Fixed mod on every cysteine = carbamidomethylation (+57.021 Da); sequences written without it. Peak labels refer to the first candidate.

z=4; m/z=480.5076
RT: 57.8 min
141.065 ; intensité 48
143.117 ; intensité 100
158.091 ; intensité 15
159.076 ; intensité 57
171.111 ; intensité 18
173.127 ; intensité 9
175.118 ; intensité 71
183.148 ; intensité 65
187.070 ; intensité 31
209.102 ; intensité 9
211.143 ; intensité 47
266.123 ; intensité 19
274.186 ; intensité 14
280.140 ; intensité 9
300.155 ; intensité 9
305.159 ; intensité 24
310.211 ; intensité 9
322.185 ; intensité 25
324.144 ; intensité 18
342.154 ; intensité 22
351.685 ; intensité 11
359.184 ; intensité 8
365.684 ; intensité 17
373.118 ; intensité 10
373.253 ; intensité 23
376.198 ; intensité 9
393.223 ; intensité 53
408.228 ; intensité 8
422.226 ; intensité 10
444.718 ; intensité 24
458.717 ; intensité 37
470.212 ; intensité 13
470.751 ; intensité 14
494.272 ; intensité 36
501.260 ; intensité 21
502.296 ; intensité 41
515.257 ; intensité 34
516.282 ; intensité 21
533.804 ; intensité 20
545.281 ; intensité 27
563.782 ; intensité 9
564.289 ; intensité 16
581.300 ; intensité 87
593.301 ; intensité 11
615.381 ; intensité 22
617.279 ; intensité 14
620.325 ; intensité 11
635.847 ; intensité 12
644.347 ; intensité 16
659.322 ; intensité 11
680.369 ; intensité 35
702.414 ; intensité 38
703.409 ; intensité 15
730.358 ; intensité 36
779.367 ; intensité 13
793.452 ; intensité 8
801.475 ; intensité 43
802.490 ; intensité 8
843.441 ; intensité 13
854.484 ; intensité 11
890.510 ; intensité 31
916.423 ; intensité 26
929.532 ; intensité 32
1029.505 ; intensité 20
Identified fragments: y1 +R (175.118), y2 +F (322.185), y3 +A (393.223), y4 +T (494.272), y5 +S (581.300), y6 +V (680.369), y7 +L (793.452), y8 +P (890.510), y9(2+) +L (502.296), b2 +GE (187.070), b3 +I (300.155), b8 (779.367), b9 +H (916.423), b9(2+) (458.717), b10 +L (1029.505), b10(2+) (515.257), b11(2+) +P (563.782), b12(2+) +L (620.325), y1-NH3 (158.091), y2-NH3 (305.159), a2 (159.076), internal LP-CO (183.148), internal AH (209.102), internal LP (211.143), internal AAH (280.140), internal PLV (310.211)
Match: GEIAAHAEHLPLVSTAFR
Assignment confidence: 0.99
Precursor mass error: -2.5 ppm | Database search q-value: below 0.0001 | Order not shown by the fragments: G1-E2, A4-E8
Another precursor seems to contribute: GLGFHQVSLEVVR/3 at m/z 480.93, with b2 (171.111), y2 (274.186), y3 (373.253), y5 (615.381), y6 (702.414), y7 (801.475), y8 (929.532)

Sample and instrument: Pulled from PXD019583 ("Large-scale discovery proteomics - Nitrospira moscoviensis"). The sample is from Nitrospira moscoviensis. Experimental condition: run type: fraction series; strain: M-1; genome: NZ_CP011801.1; material: cells; medium: NOB mineral salts medium with nitrite; setting: membrane bioreactor, steady state; extract: soluble protein fraction, high pH reversed-phase fractionated; fraction: high pH fraction 6. The protease used was trypsin. Instrument for these spectra: Q Exactive.